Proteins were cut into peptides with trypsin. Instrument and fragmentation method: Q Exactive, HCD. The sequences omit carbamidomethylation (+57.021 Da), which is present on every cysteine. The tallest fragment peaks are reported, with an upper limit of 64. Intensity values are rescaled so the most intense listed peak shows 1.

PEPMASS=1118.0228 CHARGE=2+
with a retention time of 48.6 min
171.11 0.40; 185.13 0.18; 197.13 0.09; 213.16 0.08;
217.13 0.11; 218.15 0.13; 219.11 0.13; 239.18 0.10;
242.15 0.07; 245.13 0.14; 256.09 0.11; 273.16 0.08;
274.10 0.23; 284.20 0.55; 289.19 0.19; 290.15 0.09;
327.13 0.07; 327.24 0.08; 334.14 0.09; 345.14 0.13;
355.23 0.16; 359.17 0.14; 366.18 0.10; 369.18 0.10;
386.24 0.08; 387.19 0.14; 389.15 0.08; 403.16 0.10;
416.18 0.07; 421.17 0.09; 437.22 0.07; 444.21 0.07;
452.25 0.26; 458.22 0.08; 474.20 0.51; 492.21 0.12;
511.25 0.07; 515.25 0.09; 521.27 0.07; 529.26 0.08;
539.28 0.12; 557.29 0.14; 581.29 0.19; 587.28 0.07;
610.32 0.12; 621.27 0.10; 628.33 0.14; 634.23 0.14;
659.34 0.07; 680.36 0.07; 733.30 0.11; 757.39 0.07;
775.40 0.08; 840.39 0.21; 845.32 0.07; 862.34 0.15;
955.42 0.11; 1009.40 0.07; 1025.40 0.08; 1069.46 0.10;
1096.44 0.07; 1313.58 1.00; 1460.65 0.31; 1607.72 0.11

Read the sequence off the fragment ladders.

The uncharged mass of the precursor at m/z 1118.0228 (2+) is 2234.031 Da.

y ions: C-terminus first, starting mass water plus a proton (19.018):
y2 218.15: +199.13 = a gap that could be A + K
y3 289.19: +71.04 = A
y4 452.25: +163.06 = Y
y5 581.29: +129.04 = E
y6 680.36: +99.07 = V
y7 840.39: +160.03 = C(+57.02)
y8 955.42: +115.03 = D
y9 1069.46: +114.04 = N
y11 1313.58: +244.12 = a gap that could be F + P, or L/I + M
y12 1460.65: +147.07 = F
y13 1607.72: +147.07 = F
From the final y ion to the whole peptide (MH+): 627.32 = a stretch that the mass alone does not identify

b ladder, starting at 1.007 for a proton, read from the N-terminus:
b2 171.11: +170.10 = a gap that could be A + V, or G + L/I
b3 284.20: +113.09 = L/I
b4 355.23: +71.03 = A
b6 557.29: +202.06 = a gap that could be A + M, or D + S
b7 628.33: +71.04 = A
b8 775.40: +147.07 = F

That gives <gap 170.10>LA<gap 202.06>AFF<gap 244.12>NDCVEYA<gap 199.13>; these steps do not settle the rest. Read L as L or I.

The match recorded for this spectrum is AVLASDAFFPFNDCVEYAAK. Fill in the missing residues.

AV weighs 170.106, for the gap of 170.10.
SD weighs 202.059, for the gap of 202.06.
PF weighs 244.121, for the gap of 244.12.
AK weighs 199.132, for the gap of 199.13.
Its calculated mass is 2234.035 Da, and the precursor gives 2234.031.

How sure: 99%
Ions assigned: 218.15 -> y2, 289.19 -> y3, 452.25 -> y4, 581.29 -> y5, 680.36 -> y6, 840.39 -> y7, 955.42 -> y8, 1069.46 -> y9, 1313.58 -> y11, 1460.65 -> y12, 1607.72 -> y13, 171.11 -> b2, 284.20 -> b3, 355.23 -> b4, 557.29 -> b6, 628.33 -> b7, 775.40 -> b8, 539.28 -> b6-H2O, 610.32 -> b7-H2O, 757.39 -> b8-H2O, 327.24 -> a4, 185.13 -> LA internal, 213.16 -> VL internal, 217.13 -> FP-CO internal, 219.11 -> AF internal, 245.13 -> FP internal, 256.09 -> ASD-H2O internal, 274.10 -> ASD internal, 334.14 -> DAF internal, 345.14 -> ASDA internal, 359.17 -> PFN internal, 366.18 -> AFF internal, 387.19 -> LASD internal, 389.15 -> CVE internal, 421.17 -> SDAF internal, 474.20 -> PFND internal, 634.23 -> PFNDC internal, 733.30 -> PFNDCV internal